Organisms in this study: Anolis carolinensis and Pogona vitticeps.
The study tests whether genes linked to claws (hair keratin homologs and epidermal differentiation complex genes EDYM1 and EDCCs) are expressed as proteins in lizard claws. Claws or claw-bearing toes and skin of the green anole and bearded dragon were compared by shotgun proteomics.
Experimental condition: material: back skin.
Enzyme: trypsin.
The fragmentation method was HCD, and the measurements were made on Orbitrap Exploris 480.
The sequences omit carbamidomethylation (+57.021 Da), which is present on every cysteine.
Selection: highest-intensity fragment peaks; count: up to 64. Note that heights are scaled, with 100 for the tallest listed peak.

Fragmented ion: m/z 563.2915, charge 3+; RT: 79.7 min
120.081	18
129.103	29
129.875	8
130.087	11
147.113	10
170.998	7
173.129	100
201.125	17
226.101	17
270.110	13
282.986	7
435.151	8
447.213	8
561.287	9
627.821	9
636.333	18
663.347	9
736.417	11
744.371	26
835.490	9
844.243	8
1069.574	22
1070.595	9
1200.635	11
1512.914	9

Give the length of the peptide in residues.
A total of 15 residues.

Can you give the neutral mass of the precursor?
It comes to 1686.853 Da, via (m/z − 1.00728) × 3.

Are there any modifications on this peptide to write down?
No, there is none to report.

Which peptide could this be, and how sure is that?
SLDTAMSFVARNTFK
Estimated confidence: 0.99

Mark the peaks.
147.113 y1; 736.417 y6; 835.490 y7; 1069.574 y9; 1200.635 y10; 636.333 y11^2+; 744.371 y13^2+; 201.125 b2; 129.103 y1-H2O; 130.087 y1-NH3; 627.821 y11-NH3^2+; 173.129 a2; 120.081 imm(F)

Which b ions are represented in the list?
b2.

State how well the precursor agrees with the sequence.
The calculated m/z comes out at 563.2873, for an error of +7.5 ppm.

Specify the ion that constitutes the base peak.
That peak, m/z 173.129, is a2: the first 2 residues (SL), charge 1+, minus CO.

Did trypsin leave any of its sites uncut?
Total missed: 1 (after R11).